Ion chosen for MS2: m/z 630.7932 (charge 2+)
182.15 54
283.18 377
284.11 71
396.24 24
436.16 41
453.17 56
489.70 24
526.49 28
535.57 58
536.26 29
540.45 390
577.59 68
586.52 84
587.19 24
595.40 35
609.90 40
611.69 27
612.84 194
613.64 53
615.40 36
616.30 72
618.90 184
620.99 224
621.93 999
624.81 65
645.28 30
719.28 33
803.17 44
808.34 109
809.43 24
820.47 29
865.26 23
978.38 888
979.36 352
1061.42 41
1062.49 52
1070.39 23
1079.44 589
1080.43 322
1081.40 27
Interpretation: VPGEDFYGLTY
Match probability: 0.99
Alternative assignments: none in contention
Molecular formula: C60H81N11O19
Calculated mass: 1259.5710 Da
Precursor error: +0.7 ppm
Intensity explained: 68%
Bonds covered: 5 of 10
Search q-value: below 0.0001
Observed mass: 1259.572 Da
Ions assigned:
182.15 54 y1
283.18 377 y2
284.11 71 n/a
396.24 24 y3
436.16 41 n/a
453.17 56 y4
489.70 24 n/a
526.49 28 n/a
535.57 58 n/a
536.26 29 n/a
540.45 390 n/a
577.59 68 n/a
586.52 84 n/a
587.19 24 n/a
595.40 35 n/a
609.90 40 n/a
611.69 27 n/a
612.84 194 n/a
613.64 53 n/a
615.40 36 n/a
616.30 72 y5
618.90 184 n/a
620.99 224 n/a
621.93 999 parent-H2O^2+
624.81 65 n/a
645.28 30 b6
719.28 33 n/a
803.17 44 n/a
808.34 109 b7
809.43 24 b7 13C
820.47 29 n/a
865.26 23 b8
978.38 888 b9
979.36 352 b9 13C
1061.42 41 b10-H2O
1062.49 52 n/a
1070.39 23 n/a
1079.44 589 b10
1080.43 322 b10 13C
1081.40 27 n/a

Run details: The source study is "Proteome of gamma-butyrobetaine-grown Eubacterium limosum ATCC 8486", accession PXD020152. Sample origin: Eubacterium limosum. Conditions of this sample: strain: ATCC 8486; genome: CP019962.1; material: cells; treatment: gamma-butyrobetaine as growth substrate; dose: 50 mM; medium: defined anaerobic low salt medium. Proteins were subjected to digestion with trypsin. Analysis was carried out on Orbitrap Fusion. MS2 resolution: low (0.5 m/z tolerance).